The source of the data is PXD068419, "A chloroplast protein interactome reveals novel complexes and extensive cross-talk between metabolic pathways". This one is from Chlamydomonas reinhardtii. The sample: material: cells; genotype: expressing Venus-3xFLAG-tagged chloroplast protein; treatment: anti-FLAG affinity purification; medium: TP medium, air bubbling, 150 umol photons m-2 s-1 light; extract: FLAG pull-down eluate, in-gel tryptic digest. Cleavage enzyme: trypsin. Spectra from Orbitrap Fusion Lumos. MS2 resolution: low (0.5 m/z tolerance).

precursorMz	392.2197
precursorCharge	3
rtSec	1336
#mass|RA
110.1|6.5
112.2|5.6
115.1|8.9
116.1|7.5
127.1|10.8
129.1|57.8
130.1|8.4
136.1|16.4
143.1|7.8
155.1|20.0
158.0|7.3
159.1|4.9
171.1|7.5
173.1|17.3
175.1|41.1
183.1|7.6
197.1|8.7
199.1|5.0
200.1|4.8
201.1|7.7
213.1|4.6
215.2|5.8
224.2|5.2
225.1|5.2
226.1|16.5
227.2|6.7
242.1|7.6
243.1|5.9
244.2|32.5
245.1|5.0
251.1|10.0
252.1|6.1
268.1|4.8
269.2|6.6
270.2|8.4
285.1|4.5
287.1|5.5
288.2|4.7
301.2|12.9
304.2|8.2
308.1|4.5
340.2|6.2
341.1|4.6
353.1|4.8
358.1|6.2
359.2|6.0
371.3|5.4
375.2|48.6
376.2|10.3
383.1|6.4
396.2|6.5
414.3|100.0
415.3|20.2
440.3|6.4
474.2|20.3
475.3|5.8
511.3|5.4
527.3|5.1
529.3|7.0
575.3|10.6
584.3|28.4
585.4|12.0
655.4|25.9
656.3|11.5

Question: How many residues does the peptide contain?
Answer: A total of 11 residues.

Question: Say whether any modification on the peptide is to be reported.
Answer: No reportable modification.

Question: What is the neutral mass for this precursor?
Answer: The calculation (m/z − 1.00728) × 3 returns 1173.637 Da.

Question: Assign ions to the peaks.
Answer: 175.1 is y1 +R | 304.2 is y2 +E | 375.2 is y3 +A | 474.2 is y4 +V | 575.3 is y5 +T | 242.1 is b2 +KL | 371.3 is b3 +E | 529.3 is b5 +SA | 301.2 is b6++ +A | 158.0 is y1-NH3 | 287.1 is y2-NH3 | 358.1 is y3-NH3 | 224.2 is b2-H2O | 511.3 is b5-H2O | 376.2 is y3 13C | 475.3 is y4 13C

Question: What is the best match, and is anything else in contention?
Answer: KLESAATVAER
Reliability: 99%

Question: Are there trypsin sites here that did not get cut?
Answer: 1, after K1.

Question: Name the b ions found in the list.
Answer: b2, b3, b5 and b6.

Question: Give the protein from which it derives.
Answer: Plastid lipid-associated protein/fibrillin conserved domain-containing protein (CHLRE_07g325736v5, A0A2K3DJF7), residues 290 to 300.